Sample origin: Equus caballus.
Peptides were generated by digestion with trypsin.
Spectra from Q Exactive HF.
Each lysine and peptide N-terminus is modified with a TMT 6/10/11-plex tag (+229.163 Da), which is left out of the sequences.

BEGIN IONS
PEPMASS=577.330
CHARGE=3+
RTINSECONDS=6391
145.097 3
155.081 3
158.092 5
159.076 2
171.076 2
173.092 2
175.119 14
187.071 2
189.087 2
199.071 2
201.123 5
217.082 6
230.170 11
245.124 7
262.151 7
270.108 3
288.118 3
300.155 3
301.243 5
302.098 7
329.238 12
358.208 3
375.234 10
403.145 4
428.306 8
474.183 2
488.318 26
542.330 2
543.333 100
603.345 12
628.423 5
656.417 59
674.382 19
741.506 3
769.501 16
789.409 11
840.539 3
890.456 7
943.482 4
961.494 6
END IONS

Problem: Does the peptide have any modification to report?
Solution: No modification to report.

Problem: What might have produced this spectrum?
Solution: VVDLLATDADIISR (almost certain, 99%)

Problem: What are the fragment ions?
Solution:
175.119  y1
262.151  y2
375.234  y3
488.318  y4
603.345  y5
674.382  y6
789.409  y7
890.456  y8
961.494  y9
329.238  b1
428.306  b2
543.333  b3
656.417  b4
769.501  b5
840.539  b6
158.092  y1-NH3
245.124  y2-NH3
358.208  y3-NH3
943.482  y9-H2O
301.243  a1
628.423  a4
741.506  a5
145.097  int. AT-CO
155.081  int. AT-H2O
159.076  int. DA-CO
173.092  int. AT
187.071  int. DA
189.087  int. TD-CO
199.071  int. TD-H2O
201.123  int. IS
217.082  int. TD
270.108  int. ATD-H2O
288.118  int. ATD
300.155  int. ADI
302.098  int. DAD
403.145  int. TDAD
230.170  tag ion